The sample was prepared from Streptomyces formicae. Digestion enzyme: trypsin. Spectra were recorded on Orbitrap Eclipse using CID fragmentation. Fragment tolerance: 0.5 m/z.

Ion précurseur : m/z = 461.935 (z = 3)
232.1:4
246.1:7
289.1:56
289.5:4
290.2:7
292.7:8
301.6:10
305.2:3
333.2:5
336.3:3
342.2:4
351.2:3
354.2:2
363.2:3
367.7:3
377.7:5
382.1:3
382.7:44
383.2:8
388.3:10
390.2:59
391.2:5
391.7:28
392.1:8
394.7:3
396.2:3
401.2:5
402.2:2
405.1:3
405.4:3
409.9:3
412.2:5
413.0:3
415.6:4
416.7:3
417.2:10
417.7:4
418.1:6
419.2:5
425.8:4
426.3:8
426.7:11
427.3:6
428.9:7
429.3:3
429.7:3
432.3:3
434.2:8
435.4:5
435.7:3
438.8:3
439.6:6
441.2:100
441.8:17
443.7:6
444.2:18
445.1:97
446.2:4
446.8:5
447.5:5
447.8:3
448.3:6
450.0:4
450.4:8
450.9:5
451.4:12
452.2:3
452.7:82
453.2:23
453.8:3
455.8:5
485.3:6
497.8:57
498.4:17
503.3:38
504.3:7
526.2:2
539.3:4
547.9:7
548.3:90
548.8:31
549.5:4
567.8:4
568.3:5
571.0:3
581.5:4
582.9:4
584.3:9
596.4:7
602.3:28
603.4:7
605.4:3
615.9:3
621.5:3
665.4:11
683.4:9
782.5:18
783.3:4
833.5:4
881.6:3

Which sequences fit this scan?
(tmtpro)-GYASVVLTGGR
Posterior probability: 99%

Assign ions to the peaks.
232.1 (y2); 289.1 (y3); 292.7 (y6-H2O++); 301.6 (y6++); 382.7 (b5-H2O++); 390.2 (y4); 391.2 (y4 iso1); 391.7 (b5++); 441.2 (b6++); 497.8 (b7++); 503.3 (y5); 504.3 (y5 iso1); 548.3 (b8++); 584.3 (y6-H2O); 596.4 (b3); 602.3 (y6); 603.4 (y6 iso1); 665.4 (b4-H2O); 683.4 (b4); 782.5 (b5); 783.3 (b5 iso1)

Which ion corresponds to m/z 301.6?
Peak at m/z 301.6, assigned y6++: the last 6 residues (VLTGGR), charge 2+.

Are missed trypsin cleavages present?
Zero missed sites.